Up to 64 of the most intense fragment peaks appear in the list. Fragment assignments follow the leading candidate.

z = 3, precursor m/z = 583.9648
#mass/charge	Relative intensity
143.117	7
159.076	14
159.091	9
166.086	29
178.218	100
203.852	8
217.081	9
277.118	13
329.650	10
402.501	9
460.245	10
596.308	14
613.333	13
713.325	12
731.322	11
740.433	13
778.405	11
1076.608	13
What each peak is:
  166.086 y1 +F
  778.405 y5
  159.076 b2 +SA
  731.322 b7
  277.118 y2-17
  713.325 b7-18
  613.333 internal-IQK[GG]E
  159.091 W immonium
Match: SADTLWGIQK[GG]ELQF
Assignment confidence: 0.90
PTMs: a diglycine remnant of ubiquitin on K10
Monoisotopic mass: 1748.8733 Da
Precursor error: -0.4 ppm
Share of listed intensity explained: 37%
Bond coverage: 4 of 13
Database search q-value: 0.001
From protein: L-lactate dehydrogenase A chain (LDHA, P00338)
Organism: Homo sapiens
Precursor neutral mass: 1748.873 Da
Residues whose order the peaks leave open: S1-A2, D3-G7, I8-Q9, K10-Q13

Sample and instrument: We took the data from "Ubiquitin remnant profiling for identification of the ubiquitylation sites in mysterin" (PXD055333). Sample origin: Homo sapiens. Conditions of this sample: strain: HEK293T; material: cells; genotype: mysterin RING finger mutant (H4014N) overexpression; extract: K-ε-GG ubiquitin remnant peptide enrichment. Cleavage enzyme: trypsin. The spectra come from Orbitrap Fusion Lumos, and fragmentation was by HCD.